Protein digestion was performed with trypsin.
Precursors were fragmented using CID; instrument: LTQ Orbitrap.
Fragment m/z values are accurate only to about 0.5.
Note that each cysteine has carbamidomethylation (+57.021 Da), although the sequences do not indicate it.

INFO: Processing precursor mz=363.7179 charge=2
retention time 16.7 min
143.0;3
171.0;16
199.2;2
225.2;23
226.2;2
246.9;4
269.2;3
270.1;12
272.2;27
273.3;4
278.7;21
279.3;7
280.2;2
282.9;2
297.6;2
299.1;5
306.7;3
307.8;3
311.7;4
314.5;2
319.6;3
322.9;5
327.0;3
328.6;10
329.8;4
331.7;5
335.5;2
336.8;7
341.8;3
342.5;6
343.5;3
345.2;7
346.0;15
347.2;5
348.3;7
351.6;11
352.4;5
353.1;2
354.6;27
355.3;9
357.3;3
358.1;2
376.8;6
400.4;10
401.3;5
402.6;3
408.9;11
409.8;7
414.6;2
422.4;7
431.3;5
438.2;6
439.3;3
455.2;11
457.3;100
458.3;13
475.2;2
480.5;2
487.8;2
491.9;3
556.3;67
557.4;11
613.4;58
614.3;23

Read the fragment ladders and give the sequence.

Precursor record: m/z 363.7179 | charge 2+ | neutral mass 725.421 Da.

Start at 19.018 (water plus a proton) and follow the y series from the C-terminus:
y2 272.2: +253.2 = a gap that fits P + R (order open)
y3 400.4: +128.2 = K/Q
y4 457.3: +56.9 = G
y5 556.3: +99.0 = V
y6 613.4: +57.1 = G
Intact peptide (MH+) less the final y ion: 113.0 = L/I

b ions in order from the N-terminus, measured from a proton (1.007):
b2 171.0: +170.0 = a gap that fits A + V, or G + L/I (order open)
b3 270.1: +99.1 = V
b5 455.2: +185.1 = a gap that fits A + N, or G + K/Q (order open)
Last b ion to whole peptide (MH+, less water): 253.2 = a gap that fits P + R (order open)

The steps fix LGVG(K/Q)[253.2 Da], where a mass stands for residues that they leave open. L = Leu or Ile.

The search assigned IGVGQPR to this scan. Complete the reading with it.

253.2 = PR (calculated 253.154)
Calculated mass 725.418 Da; observed 725.421 Da.

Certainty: very strong
Labelled peaks: 171.0 (b2) | 270.1 (b3) | 272.2 (y2) | 278.7 (y5^2+) | 354.6 (parent-H2O^2+) | 400.4 (y3) | 438.2 (b5-NH3) | 455.2 (b5) | 457.3 (y4) | 458.3 (y4 13C) | 556.3 (y5) | 557.4 (y5 13C) | 613.4 (y6) | 614.3 (y6 13C)